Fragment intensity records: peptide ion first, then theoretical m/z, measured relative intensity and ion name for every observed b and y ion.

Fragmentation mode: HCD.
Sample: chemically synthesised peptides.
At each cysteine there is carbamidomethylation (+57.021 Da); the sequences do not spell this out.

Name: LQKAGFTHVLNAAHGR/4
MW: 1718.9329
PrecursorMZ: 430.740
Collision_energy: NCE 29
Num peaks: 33
175.119 31 y1
185.103 31 y3^2
220.622 7 y4^2
232.140 37 y2
242.150 48 b2
256.140 10 y5^2
313.162 19 y6^2
325.514 18 y9^3
359.197 11 y10^3
369.199 98 y3
369.704 39 y7^2
408.220 9 y11^3
419.238 32 y8^2
427.227 29 y12^3
440.236 49 y4
442.243 14 b8^2
450.906 46 y13^3
487.768 45 y9^2
491.777 8 b9^2
493.604 75 y14^3
511.274 34 y5
536.290 7 y15^3
538.291 26 y10^2
605.341 25 b11^2
611.826 7 y11^2
625.316 100 y6
640.336 43 y12^2
645.372 5 b6
675.855 67 y13^2
738.401 83 y7
746.420 9 b7
837.469 24 y8
883.478 4 b8

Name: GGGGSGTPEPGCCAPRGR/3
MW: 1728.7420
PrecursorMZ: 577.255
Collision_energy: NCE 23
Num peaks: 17
115.050 1 b2
172.072 1 b3
229.093 3 b4
316.125 5 b5
373.147 1 b6
467.211 1 y8^2
474.194 8 b7
515.737 11 y9^2
571.247 68 b8
580.258 1 y10^2
628.785 100 y11^2
679.309 10 y12^2
700.290 1 b9
707.819 23 y13^2
751.335 9 y14^2
779.846 2 y15^2
808.357 2 y16^2

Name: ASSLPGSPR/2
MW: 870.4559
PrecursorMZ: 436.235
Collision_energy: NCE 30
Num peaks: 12
159.076 5 b2
175.119 1 y1
246.108 5 b3
257.143 28 y5^2
272.172 2 y2
313.685 1 y6^2
359.204 1 y3
416.225 6 y4
513.278 100 y5
626.362 4 y6
713.394 10 y7
800.426 2 y8

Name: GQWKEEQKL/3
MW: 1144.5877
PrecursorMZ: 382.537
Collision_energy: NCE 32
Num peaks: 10
132.102 48 y1
186.087 85 b2
260.197 100 y2
387.721 28 y6^2
388.255 15 y3
480.761 17 y7^2
517.298 23 y4
629.304 30 b5
646.341 73 y5
774.436 63 y6

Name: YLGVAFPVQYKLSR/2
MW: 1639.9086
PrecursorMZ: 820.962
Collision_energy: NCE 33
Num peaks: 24
175.119 3 y1
262.151 3 y2
277.155 23 b2
334.176 33 b3
433.245 4 b4
447.264 1 y7^2
495.790 18 y8^2
503.330 4 y4
504.282 4 b5
569.324 9 y9^2
604.843 4 y10^2
651.350 1 b6
654.377 1 y11^2
666.393 5 y5
682.888 5 y12^2
739.430 3 y13^2
794.452 7 y6
893.520 5 y7
990.573 100 y8
1137.641 39 y9
1208.679 50 y10
1307.747 3 y11
1364.769 24 y12
1477.853 1 y13

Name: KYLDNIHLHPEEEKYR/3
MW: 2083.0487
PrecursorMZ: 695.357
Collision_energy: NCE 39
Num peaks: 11
175.119 100 y1
338.182 6 y2
466.277 7 y3
475.733 5 y7^2
544.262 8 y8^2
669.333 5 y10^2
724.362 16 y5
853.405 7 y6
950.458 37 y7
1087.517 17 y8
1200.601 12 y9

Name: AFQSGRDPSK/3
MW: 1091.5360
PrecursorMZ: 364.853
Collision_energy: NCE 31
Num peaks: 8
147.113 48 y1
219.113 8 b2
234.145 39 y2
331.198 100 y3
373.693 9 y7^2
511.257 8 y9^2
659.347 11 y6
746.379 39 y7

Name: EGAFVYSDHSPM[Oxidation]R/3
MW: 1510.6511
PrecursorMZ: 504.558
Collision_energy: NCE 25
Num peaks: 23
175.119 1 y1
187.071 2 b2
210.107 1 y3^2
253.623 1 y4^2
258.108 2 b3
322.153 3 y5^2
322.154 3 y2
379.666 3 y6^2
405.177 1 b4
423.182 14 y7^2
504.245 1 b5
504.714 100 y8^2
506.239 3 y4
547.233 1 b10^2
554.248 47 y9^2
627.782 11 y10^2
643.298 1 y5
663.301 4 y11^2
691.812 2 y12^2
758.325 1 y6
845.357 1 y7
1008.420 1 y8
1107.489 1 y9

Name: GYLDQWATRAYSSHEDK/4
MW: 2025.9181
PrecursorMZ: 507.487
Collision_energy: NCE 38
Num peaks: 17
147.113 60 y1
221.092 56 b2
262.140 84 y2
264.624 5 y4^2
391.182 32 y3
528.241 25 y4
546.757 15 y9^2
597.281 30 y10^2
615.273 20 y5
632.799 100 y11^2
702.305 28 y6
725.839 68 y12^2
789.868 24 y13^2
847.382 35 y14^2
865.369 5 y7
936.406 14 y8
1264.592 6 y11

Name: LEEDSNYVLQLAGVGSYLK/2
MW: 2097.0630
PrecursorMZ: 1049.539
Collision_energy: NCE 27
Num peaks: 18
147.113 14 y1
260.197 14 y2
487.203 12 b4
567.314 70 y5
574.235 13 b5
666.382 15 y6
723.404 72 y7
794.441 76 y8
806.441 46 y15^2
851.342 20 b7
907.525 60 y9
950.410 18 b8
1035.583 46 y10
1148.667 100 y11
1247.736 45 y12
1410.799 23 y13
1524.842 19 y14
1611.874 45 y15

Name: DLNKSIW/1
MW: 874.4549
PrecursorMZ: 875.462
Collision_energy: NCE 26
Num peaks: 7
205.097 25 y1
229.118 10 b2
471.256 31 b4
533.308 13 y4
558.288 53 b5
647.351 13 y5
671.372 100 b6

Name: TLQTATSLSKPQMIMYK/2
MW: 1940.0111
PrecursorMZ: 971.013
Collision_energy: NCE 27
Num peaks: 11
310.176 28 y2
441.217 26 y3
685.341 27 y5
863.947 81 y15^2
910.453 100 y7
1038.547 46 y8
1125.579 65 y9
1325.696 44 y11
1426.743 72 y12
1598.828 57 y14
1631.849 30 b15